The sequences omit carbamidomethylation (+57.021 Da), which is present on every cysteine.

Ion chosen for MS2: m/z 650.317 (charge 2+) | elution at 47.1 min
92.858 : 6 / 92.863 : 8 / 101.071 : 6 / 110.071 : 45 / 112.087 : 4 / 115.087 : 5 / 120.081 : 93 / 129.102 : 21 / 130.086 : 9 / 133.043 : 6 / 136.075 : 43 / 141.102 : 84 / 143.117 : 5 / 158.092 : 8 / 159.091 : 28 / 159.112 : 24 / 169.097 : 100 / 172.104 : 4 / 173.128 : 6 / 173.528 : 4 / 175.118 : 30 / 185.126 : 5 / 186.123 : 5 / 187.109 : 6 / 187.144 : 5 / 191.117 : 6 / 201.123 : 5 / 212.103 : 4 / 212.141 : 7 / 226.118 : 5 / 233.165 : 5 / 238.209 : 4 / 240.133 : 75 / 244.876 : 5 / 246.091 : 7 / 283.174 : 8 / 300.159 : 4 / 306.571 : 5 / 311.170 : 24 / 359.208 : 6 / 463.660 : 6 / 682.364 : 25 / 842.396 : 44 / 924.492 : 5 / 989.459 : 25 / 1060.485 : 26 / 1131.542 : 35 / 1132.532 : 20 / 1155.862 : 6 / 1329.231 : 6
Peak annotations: 175.118 -> y1 +R, 682.364 -> y6, 842.396 -> y7 +C, 989.459 -> y8 +F, 1131.542 -> y10 +AA, 169.097 -> b2 +AP, 240.133 -> b3 +A, 311.170 -> b4 +A, 158.092 -> y1-NH3, 141.102 -> a2, 212.141 -> a3, 283.174 -> a4, 112.087 -> immonium R-NH3, 120.081 -> immonium F, 133.043 -> immonium C(cam)
Candidate: APAAFCGVFGFR - 0.99
Modified residues: only the fixed ones | Calculated mass: 1298.6230 Da | Bonds covered: 6 of 11 | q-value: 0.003 | Observed mass: 1298.619 Da

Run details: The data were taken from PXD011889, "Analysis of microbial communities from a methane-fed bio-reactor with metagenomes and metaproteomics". Recorded for this sample: organism: bioreactor microbial community (Methylocystis, Pseudoxanthomonas, Meiothermus); treatment: methane with selenate as electron acceptor. Digested with trypsin. Acquisition details: instrument Q Exactive Plus, fragmentation HCD.